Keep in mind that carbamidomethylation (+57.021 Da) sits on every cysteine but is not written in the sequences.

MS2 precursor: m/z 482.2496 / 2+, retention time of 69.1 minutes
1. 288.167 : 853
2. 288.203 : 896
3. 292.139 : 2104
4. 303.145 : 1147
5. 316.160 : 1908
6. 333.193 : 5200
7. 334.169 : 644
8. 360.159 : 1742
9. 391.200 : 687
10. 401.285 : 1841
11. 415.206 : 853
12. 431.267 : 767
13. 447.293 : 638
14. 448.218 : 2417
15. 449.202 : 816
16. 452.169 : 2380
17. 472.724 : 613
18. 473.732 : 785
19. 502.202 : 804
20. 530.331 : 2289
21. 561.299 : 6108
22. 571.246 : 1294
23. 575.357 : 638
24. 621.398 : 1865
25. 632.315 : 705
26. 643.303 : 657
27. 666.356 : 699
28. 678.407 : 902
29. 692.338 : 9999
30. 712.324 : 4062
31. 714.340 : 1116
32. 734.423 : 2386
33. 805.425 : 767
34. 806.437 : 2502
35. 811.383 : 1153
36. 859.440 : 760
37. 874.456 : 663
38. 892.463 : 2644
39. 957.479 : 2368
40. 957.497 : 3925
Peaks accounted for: 333.193 y2, 448.218 y3, 561.299 y4, 692.338 y5, 805.425 y6, 892.463 y7, 316.160 y2-NH3, 874.456 y7-H2O, 473.732 p-NH3 2+, 360.159 internal MLD
Leading candidate: ASIMLDWK 0.99
PTMs: none
Elemental formula: C44H70N10O12S
Error: -5.1 ppm
Cleavages seen: 6 of 7
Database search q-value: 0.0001
Source protein: C-22 sterol desaturase ERG5 (erg5, O13820)
Species: Schizosaccharomyces pombe
Observed mass: 962.485 Da
Residues whose order the peaks leave open: W7-K8

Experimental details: Taxonomy: Schizosaccharomyces pombe 927. Sample details: material: mitochondria; extract: anti-cMyc immunoprecipitate. Digestion protease: trypsin. These spectra were measured on timsTOF Pro.